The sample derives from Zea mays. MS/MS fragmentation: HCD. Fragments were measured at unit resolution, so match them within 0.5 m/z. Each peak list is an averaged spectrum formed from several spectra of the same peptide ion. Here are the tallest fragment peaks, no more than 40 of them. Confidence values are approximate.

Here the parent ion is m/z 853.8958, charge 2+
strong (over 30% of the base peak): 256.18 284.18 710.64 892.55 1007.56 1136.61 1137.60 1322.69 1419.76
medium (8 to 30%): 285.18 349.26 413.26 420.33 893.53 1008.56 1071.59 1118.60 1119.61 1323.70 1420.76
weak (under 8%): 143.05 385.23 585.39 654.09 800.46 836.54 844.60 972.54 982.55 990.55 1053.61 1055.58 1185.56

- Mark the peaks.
  349.26 -> y3 +MAK, 420.33 -> y4 +A, 892.55 -> y9, 1007.56 -> y10 +D, 1136.61 -> y11 +E, 1322.69 -> y12 +W, 1419.76 -> y13 +P, 710.64 -> y13²⁺, 385.23 -> b3 +TWP, 990.55 -> y10-NH3, 1118.60 -> y11-H2O, 893.53 -> y9 13C, 1008.56 -> y10 13C, 1137.60 -> y11 13C, 1323.70 -> y12 13C, 1420.76 -> y13 13C

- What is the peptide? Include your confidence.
  TWPWEDGTNSLAMAK 0.99

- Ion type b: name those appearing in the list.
  b3.

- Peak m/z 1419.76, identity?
  Assignment for m/z 1419.76: y13, i.e. the last 13 residues (PWEDGTNSLAMAK), charge 1+.

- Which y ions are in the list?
  y3, y4, y9, y10, y11, y12 and y13.